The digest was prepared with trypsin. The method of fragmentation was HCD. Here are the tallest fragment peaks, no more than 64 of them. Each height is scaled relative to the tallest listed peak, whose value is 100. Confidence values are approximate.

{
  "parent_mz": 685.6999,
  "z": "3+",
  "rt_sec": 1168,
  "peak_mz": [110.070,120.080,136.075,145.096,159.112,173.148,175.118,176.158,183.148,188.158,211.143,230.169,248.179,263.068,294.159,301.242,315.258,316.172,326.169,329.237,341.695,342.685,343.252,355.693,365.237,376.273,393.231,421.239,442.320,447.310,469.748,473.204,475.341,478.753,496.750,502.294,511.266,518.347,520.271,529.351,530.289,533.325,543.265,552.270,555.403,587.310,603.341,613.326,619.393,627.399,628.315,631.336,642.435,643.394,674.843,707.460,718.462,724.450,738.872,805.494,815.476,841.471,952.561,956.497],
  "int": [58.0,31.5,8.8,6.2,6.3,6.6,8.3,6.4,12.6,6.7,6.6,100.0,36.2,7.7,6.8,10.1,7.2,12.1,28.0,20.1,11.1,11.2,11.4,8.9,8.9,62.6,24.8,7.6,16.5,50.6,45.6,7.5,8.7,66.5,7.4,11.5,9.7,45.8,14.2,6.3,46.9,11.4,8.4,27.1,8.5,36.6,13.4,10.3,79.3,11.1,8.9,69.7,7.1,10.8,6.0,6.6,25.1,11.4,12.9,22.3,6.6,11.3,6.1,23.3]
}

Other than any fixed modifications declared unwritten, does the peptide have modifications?
Yes, namely a TMT 6/10/11-plex tag on the N-terminus, oxidation on M7 and a TMT 6/10/11-plex tag on K14.

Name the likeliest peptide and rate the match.
[TMT6plex]-YHTPLDM[Oxidation]FSVTAAK[TMT6plex], probability 99%

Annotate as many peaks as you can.
110.070	immonium H
120.080	immonium F
136.075	immonium Y
183.148	int PL-CO
211.143	int PL
230.169	whole tag
263.068	int DM[Oxidation]
316.172	b3++
326.169	int PLD
355.693	b4-H2O++
365.237	a1
376.273	y1
393.231	b1
421.239	b5++
447.310	y2
469.748	b6-H2O++
473.204	int PLDM[Oxidation]
478.753	b6++
502.294	a2
518.347	y3
530.289	b2
543.265	b7-H2O++
552.270	b7++
603.341	a3
613.326	b3-H2O
619.393	y4
631.336	b3
718.462	y5
805.494	y6
841.471	b5
952.561	y7
956.497	b6

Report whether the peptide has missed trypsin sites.
None present.

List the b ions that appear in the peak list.
b1, b2, b3, b5, b6 and b7.

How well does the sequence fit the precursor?
The computed m/z is 685.7044; the error is therefore -6.5 ppm.

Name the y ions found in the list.
y1, y2, y3, y4, y5, y6 and y7.